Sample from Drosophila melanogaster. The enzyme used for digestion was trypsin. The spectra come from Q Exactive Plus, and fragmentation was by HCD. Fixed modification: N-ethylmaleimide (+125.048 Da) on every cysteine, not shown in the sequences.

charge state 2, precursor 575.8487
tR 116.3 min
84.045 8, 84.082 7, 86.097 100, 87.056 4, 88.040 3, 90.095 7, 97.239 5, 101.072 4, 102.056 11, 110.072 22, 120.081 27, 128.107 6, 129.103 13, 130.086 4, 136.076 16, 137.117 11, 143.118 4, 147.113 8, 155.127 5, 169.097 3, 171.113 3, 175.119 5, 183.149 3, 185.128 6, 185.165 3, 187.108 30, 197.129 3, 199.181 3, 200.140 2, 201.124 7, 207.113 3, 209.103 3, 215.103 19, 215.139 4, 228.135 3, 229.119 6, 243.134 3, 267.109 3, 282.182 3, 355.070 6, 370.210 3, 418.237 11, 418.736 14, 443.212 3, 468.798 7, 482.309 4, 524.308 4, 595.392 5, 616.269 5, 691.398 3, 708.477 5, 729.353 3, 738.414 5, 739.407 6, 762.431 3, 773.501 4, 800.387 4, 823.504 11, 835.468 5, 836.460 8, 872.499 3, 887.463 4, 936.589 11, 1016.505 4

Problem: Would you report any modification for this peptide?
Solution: No modification to report.

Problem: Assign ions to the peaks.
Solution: 147.113 [y1], 482.309 [y4], 595.392 [y5], 708.477 [y6], 823.504 [y7], 936.589 [y8], 468.798 [y8++], 215.103 [b2], 443.212 [b4], 129.103 [y1-H2O], 130.086 [y1-NH3], 88.040 [a1], 187.108 [a2], 201.124 [int LD-CO], 229.119 [int LD], 84.082 [immonium K-NH3], 86.097 [immonium L/I], 110.072 [immonium H]

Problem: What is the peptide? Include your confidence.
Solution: DVLDIIHVVK
Conf.: 99%

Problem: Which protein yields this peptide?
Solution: LD24308p (orion, Q9W3M4), residues 30 to 39.

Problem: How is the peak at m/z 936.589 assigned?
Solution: The annotation at m/z 936.589 is y8, which stands for the last 8 residues (LDIIHVVK), charge 1+.

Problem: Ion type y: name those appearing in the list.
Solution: y1, y4, y5, y6, y7 and y8.

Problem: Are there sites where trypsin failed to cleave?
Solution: No site was missed.